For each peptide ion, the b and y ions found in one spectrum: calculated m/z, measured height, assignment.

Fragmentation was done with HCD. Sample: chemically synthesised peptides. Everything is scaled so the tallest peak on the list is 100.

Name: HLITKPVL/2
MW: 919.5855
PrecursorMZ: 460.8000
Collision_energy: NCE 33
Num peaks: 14
132.102 5 y1
231.170 4 y2
251.150 100 b2
297.192 2 b5^2
328.223 51 y3
345.719 34 b6^2
364.234 29 b3
395.253 18 b7^2
456.318 14 y4
465.282 13 b4
557.366 10 y5
593.377 21 b5
670.450 18 y6
783.534 9 y7

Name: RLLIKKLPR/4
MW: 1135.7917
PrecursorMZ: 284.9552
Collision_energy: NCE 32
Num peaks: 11
136.589 7 y2^2
175.119 75 y1
270.192 92 b2
272.172 100 y2
321.227 10 y5^2
383.277 44 b3
385.256 43 y3
496.361 6 b4
513.351 92 y4
624.456 13 b5
641.446 26 y5

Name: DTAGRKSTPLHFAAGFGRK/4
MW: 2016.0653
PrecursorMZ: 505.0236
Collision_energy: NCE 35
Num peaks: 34
147.113 98 y1
217.082 57 b2
254.156 9 y4^2
282.666 12 y5^2
318.185 11 y6^2
330.847 4 y9^3
353.703 9 y7^2
358.688 4 b7^2
360.235 16 y3
388.876 23 b11^3
400.893 7 y11^3
409.212 7 b8^2
427.238 18 y8^2
437.898 18 b12^3
457.738 4 b9^2
461.577 16 b13^3
495.767 52 y9^2
504.264 11 b15^3
506.284 7 y14^3
514.280 20 b10^2
552.309 11 y10^2
558.318 29 y15^3
564.325 59 y5
577.325 34 y16^3
582.810 91 b11^2
600.835 25 y11^2
601.004 100 y17^3
629.337 11 b6
634.687 11 y18^3
635.362 86 y6
651.359 5 y12^2
706.399 66 y7
853.468 36 y8
990.527 5 y9

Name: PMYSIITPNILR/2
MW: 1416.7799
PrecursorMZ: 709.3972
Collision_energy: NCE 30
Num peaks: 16
175.119 8 y1
229.101 72 b2
288.203 3 y2
392.164 31 b3
479.196 32 b4
592.280 12 b5
595.351 4 y10^2
612.383 38 y5
705.364 6 b6
713.430 57 y6
806.412 2 b7
826.515 100 y7
939.599 31 y8
1026.631 53 y9
1189.694 64 y10
1320.734 11 y11

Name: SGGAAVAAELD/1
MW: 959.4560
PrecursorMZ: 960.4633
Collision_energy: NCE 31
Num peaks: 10
134.045 3 y1
202.082 5 b3
247.129 7 y2
273.119 23 b4
344.156 100 b5
443.225 58 b6
514.262 41 b7
585.299 22 b8
714.342 23 b9
827.426 5 b10

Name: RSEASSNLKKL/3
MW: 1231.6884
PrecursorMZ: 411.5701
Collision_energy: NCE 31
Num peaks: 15
132.102 12 y1
244.140 9 b2
260.197 38 y2
351.729 3 y6^2
373.183 100 b3
388.292 25 y3
444.220 78 b4
501.376 16 y4
531.252 40 b5
615.419 8 y5
618.284 23 b6
702.451 6 y6
732.327 34 b7
845.411 12 b8
973.506 7 b9

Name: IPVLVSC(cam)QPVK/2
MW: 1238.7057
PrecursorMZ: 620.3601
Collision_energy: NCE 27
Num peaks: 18
147.113 5 y1
211.144 19 b2
310.213 34 b3
343.234 9 y3
423.297 12 b4
471.293 1 y4
515.292 1 y9^2
522.365 8 b5
563.818 100 y10^2
609.397 2 b6
631.323 7 y5
718.355 39 y6
817.424 45 y7
897.486 4 b8
930.508 55 y8
1029.576 31 y9
1093.607 2 b10
1126.629 11 y10

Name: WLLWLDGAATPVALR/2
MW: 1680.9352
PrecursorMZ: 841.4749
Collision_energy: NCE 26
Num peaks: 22
175.119 5 y1
300.171 81 b2
359.240 5 y3
413.255 48 b3
542.311 3 y11^2
555.361 26 y5
599.334 23 b4
635.351 4 y12^2
656.409 20 y6
691.893 6 y13^2
712.418 16 b5
727.446 33 y7
798.483 13 y8
827.445 7 b6
855.505 46 y9
955.504 5 b8
970.532 100 y10
1026.541 4 b9
1083.616 84 y11
1127.588 3 b10
1269.695 59 y12
1382.779 30 y13

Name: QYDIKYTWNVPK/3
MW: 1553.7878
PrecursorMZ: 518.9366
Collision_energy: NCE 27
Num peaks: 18
147.113 13 y1
244.166 100 y2
292.129 4 b2
322.182 3 y5^2
343.234 12 y3
372.706 4 y6^2
407.156 5 b3
454.237 5 y7^2
457.277 28 y4
518.285 78 y8^2
574.827 33 y9^2
632.340 47 y10^2
643.356 41 y5
704.848 3 b11^2
713.872 14 y11^2
744.404 38 y6
907.467 44 y7
1035.562 7 y8

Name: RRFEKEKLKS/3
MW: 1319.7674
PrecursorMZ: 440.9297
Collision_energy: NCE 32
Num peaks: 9
106.050 11 y1
234.145 24 y2
295.164 11 b4^2
359.211 7 b5^2
423.733 11 b6^2
487.780 72 b7^2
544.322 100 b8^2
608.370 13 b9^2
974.553 2 b7